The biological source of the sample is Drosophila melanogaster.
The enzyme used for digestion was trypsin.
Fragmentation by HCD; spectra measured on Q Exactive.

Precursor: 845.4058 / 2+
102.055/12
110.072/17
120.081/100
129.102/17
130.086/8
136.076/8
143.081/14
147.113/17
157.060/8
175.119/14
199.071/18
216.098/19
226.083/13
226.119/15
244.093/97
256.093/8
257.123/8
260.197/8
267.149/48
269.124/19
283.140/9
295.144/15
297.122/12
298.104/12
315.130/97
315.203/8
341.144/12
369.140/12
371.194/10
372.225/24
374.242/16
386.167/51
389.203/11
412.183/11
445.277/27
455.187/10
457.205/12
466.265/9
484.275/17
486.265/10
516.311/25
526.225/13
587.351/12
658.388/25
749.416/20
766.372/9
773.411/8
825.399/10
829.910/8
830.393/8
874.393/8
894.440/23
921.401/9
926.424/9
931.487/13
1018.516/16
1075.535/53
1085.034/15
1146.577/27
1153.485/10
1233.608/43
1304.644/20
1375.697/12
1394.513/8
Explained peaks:
147.113: y1 +K
260.197: y2 +I
374.242: y3 +N
445.277: y4 +A
516.311: y5 +A
587.351: y6 +A
658.388: y7 +A
773.411: y8 +D
931.487: y10 +SA
1018.516: y11 +S
1075.535: y12 +G
1146.577: y13 +A
1233.608: y14 +S
1304.644: y15 +A
244.093: b2 +NE
315.130: b3 +A
386.167: b4 +A
457.205: b5 +A
129.102: y1-H2O
130.086: y1-NH3
226.083: b2-H2O
297.122: b3-H2O
298.104: b3-NH3
369.140: b4-NH3
526.225: b6-H2O
216.098: a2
143.081: AA internal
257.123: AAN internal
102.055: Imm-E
Rank 1: NEAAASAGSSADAAAANIK (confidence 99%)
Modified residues: none
Elemental formula: C67H112N22O29
Error: +0.3 ppm
Intensity explained: 56%
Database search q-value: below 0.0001
Species: Drosophila melanogaster
Precursor neutral mass: 1688.797 Da
Stretches of unproven order: N1-E2, S10-A11